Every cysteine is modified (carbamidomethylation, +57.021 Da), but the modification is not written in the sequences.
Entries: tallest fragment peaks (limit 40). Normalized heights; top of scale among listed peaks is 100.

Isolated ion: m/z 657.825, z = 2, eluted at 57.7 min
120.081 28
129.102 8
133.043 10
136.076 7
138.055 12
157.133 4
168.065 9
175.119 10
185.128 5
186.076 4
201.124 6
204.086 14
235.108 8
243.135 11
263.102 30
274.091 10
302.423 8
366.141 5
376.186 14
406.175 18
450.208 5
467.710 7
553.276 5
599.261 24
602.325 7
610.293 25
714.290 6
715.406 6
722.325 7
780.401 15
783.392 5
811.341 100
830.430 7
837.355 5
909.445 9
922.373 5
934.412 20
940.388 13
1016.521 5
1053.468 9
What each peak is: 175.119 y1 +R; 602.325 y5; 715.406 y6 +L; 830.430 y7 +D; 1016.521 y8 +W
Best match: (+26)-AGGSWDLAVQER
Conf.: very low
Measured neutral mass: 1313.635 Da

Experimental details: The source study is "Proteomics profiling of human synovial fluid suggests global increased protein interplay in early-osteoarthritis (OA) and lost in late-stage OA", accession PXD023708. Sampled organism(s): Homo sapiens. Conditions of this sample: material: synovial fluid; clinical group: knee osteoarthritis. Protein cleavage by trypsin. The measurements used Q Exactive HF-X as the mass spectrometer and HCD for fragmentation.